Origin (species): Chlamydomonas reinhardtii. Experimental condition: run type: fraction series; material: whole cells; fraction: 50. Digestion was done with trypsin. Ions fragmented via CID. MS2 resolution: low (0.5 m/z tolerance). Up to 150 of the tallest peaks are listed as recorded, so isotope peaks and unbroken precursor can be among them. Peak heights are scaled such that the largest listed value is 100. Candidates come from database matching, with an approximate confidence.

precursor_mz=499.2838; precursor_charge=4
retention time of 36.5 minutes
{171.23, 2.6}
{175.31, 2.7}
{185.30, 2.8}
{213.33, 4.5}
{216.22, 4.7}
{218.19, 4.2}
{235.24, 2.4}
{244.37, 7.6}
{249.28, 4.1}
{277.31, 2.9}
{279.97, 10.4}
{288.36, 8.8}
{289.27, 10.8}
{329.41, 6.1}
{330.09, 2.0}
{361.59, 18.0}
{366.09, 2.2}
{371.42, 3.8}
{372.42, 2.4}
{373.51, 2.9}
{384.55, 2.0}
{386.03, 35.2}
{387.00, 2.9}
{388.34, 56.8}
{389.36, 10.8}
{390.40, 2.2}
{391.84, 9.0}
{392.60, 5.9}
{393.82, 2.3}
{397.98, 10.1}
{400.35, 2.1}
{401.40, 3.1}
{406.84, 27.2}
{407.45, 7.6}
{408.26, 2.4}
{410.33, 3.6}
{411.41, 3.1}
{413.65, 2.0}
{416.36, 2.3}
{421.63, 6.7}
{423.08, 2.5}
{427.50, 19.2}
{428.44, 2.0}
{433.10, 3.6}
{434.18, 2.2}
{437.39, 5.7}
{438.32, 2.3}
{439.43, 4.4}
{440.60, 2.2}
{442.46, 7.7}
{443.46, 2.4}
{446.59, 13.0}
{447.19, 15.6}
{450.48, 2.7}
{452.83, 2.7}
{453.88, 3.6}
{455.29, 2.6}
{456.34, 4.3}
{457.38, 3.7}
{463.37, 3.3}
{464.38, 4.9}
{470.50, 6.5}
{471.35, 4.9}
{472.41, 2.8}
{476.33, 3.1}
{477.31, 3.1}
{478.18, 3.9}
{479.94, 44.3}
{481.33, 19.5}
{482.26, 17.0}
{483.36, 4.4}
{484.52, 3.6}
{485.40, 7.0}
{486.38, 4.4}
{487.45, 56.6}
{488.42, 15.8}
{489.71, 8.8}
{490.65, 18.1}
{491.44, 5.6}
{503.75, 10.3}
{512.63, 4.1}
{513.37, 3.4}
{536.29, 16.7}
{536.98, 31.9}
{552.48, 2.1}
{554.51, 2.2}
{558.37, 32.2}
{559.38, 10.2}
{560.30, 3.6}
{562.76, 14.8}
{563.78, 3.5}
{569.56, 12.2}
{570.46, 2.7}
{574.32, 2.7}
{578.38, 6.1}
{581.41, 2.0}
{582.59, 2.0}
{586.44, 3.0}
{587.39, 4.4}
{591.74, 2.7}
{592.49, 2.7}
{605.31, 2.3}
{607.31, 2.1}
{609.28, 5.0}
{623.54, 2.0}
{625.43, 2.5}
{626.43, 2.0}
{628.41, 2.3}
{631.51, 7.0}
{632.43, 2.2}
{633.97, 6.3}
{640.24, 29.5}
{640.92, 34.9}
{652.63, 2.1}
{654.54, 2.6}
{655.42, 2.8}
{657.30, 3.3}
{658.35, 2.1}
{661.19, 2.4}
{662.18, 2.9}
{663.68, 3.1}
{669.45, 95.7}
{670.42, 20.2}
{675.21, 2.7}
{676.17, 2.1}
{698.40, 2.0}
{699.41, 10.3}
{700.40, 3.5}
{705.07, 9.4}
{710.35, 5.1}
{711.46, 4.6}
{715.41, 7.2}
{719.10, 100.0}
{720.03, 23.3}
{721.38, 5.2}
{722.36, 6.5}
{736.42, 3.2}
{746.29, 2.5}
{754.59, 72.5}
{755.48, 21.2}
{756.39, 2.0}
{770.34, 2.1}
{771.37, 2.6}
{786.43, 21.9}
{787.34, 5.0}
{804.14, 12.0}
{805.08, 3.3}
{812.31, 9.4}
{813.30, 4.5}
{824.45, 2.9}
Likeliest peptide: TGGRPNKEEALLAVAVVNR
Probability correct: 99%
Modifications: none
Bond coverage: 7 of 18
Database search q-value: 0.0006
Residues whose order the peaks leave open: T1-G3, P5-A13, N18-R19
Peaks accounted for:
289.27 y2
388.34 y3
487.45 y4
558.37 y5
279.97 y5 2+
812.31 y15 2+
216.22 b3
669.45 b13 2+
719.10 b14 2+
479.94 b14 3+
754.59 b15 2+
804.14 b16 2+
389.36 y3 M+1
488.42 y4 M+1
559.38 y5 M+1